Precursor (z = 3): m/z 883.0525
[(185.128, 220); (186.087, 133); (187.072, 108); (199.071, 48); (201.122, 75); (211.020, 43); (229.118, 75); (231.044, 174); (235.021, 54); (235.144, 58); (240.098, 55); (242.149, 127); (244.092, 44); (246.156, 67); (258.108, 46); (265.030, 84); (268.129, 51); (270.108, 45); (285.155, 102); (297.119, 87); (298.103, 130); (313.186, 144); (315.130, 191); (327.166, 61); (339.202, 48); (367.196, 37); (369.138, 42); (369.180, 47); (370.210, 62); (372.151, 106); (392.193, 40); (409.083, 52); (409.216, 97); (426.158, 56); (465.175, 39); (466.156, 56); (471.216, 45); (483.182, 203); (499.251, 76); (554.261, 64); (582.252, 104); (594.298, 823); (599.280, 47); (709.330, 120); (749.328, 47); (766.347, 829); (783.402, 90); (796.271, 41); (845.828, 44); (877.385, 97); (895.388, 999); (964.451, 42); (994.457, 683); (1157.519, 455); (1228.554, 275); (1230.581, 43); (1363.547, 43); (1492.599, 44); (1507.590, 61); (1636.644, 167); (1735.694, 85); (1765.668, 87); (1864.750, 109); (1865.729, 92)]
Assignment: ALQGEQGVVEC(gsh)AYVEGDGQYAR
Probability correct: 0.90
Modified residues: glutathionylation on C11; Theoretical neutral mass: 2646.1326 Da; Protein's organism: Escherichia coli; Observed mass: 2646.136 Da
Peak assignments: {"246.16": "y2", "409.22": "y3", "594.30": "y5", "709.33": "y6", "766.35": "y7", "895.39": "y8", "994.46": "y9", "1157.52": "y10", "1228.55": "y11", "1636.64": "y12", "1765.67": "y13", "1864.75": "y14", "185.13": "b2", "313.19": "b3", "370.21": "b4", "499.25": "b5", "783.40": "b8", "392.19": "y3-NH3", "749.33": "y7-NH3", "186.09": "internal QG", "187.07": "internal GE", "201.12": "internal VE-CO", "229.12": "internal VE", "240.10": "internal EQ-H2O", "242.15": "internal LQ", "258.11": "internal EQ", "285.16": "internal QGV", "297.12": "internal QGE-H2O", "315.13": "internal QGE", "372.15": "internal GEQG"}

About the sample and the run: Material from Escherichia coli was analysed. The digesting enzyme was trypsin. Spectra were acquired by HCD fragmentation; the instrument was Q Exactive.